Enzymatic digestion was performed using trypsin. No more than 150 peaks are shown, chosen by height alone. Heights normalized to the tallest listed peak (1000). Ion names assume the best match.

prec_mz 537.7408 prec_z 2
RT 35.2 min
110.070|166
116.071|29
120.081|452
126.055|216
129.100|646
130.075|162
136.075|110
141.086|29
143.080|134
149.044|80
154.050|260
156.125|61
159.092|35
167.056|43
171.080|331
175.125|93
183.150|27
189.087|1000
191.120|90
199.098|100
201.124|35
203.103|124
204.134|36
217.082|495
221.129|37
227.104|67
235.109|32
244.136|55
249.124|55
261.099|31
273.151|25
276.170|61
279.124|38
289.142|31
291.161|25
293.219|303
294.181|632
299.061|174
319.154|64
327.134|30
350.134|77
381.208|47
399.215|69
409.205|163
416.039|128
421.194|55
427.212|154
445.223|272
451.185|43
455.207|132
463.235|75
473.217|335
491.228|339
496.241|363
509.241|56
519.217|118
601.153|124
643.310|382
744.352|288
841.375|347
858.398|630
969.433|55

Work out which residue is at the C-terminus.
The residue is lysine (K).

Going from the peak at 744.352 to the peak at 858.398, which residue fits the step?
Measured gap 114.046 versus residue mass 114.043: a match to asparagine (N).

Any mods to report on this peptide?
No modifications to list.

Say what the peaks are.
294.181: y2 +FK; 409.205: y3 +D; 496.241: y4 +S; 643.310: y5 +F; 744.352: y6 +T; 858.398: y7 +N; 217.082: b2 +SE; 276.170: y2-H2O; 841.375: y7-NH3; 421.194: y7-NH3++; 969.433: y8-H2O; 189.087: a2; 221.129: internal TF-CO; 235.109: internal FS; 249.124: internal TF; 350.134: internal FSD; 451.185: internal TFSD; 120.081: imm. F

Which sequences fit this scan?
- SENTFSDFK	0.99

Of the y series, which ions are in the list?
y2, y3, y4, y5, y6 and y7.